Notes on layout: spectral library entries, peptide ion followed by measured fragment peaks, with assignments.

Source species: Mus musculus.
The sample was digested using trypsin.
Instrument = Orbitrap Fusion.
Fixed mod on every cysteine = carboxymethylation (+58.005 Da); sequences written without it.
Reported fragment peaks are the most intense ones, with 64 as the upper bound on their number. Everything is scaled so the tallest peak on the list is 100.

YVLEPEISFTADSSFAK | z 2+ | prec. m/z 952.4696
{173.493, 16.4}
{199.109, 4.0} internal EP-CO
{213.160, 2.5} internal VL
{215.140, 5.3} internal LE-CO
{227.104, 14.2} internal EP
{235.145, 40.6} a2
{243.135, 18.8} internal LE
{263.141, 57.2} b2
{266.643, 1.7}
{293.116, 3.7}
{320.635, 2.0}
{331.204, 4.1}
{338.135, 3.8}
{340.189, 10.0} internal LEP
{342.202, 3.1} internal VLE
{370.201, 2.3}
{376.226, 25.6} b3
{392.187, 5.0}
{406.202, 2.8}
{427.221, 3.5} internal PEIS
{477.275, 7.3} a4
{505.269, 11.4} b4
{520.795, 2.2}
{539.285, 8.1} y5
{654.317, 4.8} y6
{671.042, 2.1}
{691.340, 3.6} y13-H2O^2
{700.345, 15.8} y13^2
{725.353, 5.6} y7
{728.369, 2.2}
{775.312, 2.5}
{826.400, 15.7} y8
{861.400, 4.7}
{899.479, 3.9}
{959.499, 2.0}
{973.465, 10.2} y9
{998.471, 2.1}
{1017.447, 2.4}
{1042.502, 2.7}
{1060.501, 38.5} y10
{1164.537, 3.5}
{1173.582, 16.2} y11
{1302.659, 3.8}
{1303.633, 5.8}
{1381.676, 4.8} y13-H2O
{1399.680, 100.0} y13
{1401.078, 3.5}
{1510.706, 3.4} y14-H2O
{1528.718, 8.5} y14
{1641.801, 5.4} y15
{1643.863, 2.4}
Assignment confidence: confident

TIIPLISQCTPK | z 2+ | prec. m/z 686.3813
{120.081, 7.6}
{129.103, 2.9} y1-H2O
{136.076, 1.9}
{143.119, 1.0}
{147.114, 1.8} y1
{159.078, 1.2}
{176.108, 3.0}
{183.150, 14.6} internal IP-CO
{187.145, 48.8} a2
{201.125, 1.2} internal IS
{211.146, 15.9} internal IP
{215.140, 63.1} b2
{216.100, 1.1} internal SQ
{221.130, 2.5}
{226.156, 1.3} y2-H2O
{231.114, 2.0}
{244.167, 9.1} y2
{249.126, 1.3}
{249.161, 1.2}
{283.204, 1.4}
{284.163, 1.9}
{293.082, 3.0}
{321.078, 2.4}
{324.231, 5.1} internal IIP
{328.226, 5.4} b3
{345.216, 2.6} y3
{411.262, 1.3} internal PLIS
{434.161, 1.7}
{467.777, 1.4}
{478.162, 1.1} internal SQCT
{506.235, 2.0} y4
{513.769, 1.3} y9-H2O^2
{522.778, 36.8} y9^2
{579.320, 5.7} y10^2
{617.262, 1.1} y5-NH3
{634.292, 3.4} y5
{664.395, 2.0}
{672.334, 1.0}
{700.338, 1.7} internal PLISQC
{713.353, 2.9}
{721.324, 23.8} y6
{773.383, 1.5}
{783.382, 2.5}
{801.391, 4.4}
{816.406, 1.2}
{826.432, 2.7}
{834.408, 30.2} y7
{868.951, 1.4}
{897.451, 1.1}
{903.962, 1.4}
{904.464, 3.1}
{934.544, 1.4}
{939.513, 3.2}
{947.491, 12.7} y8
{992.492, 1.3}
{1000.524, 1.5}
{1026.533, 2.3} y9-H2O
{1044.544, 100.0} y9
{1046.535, 1.3}
{1052.606, 2.9}
{1157.627, 9.0} y10
Assignment confidence: confident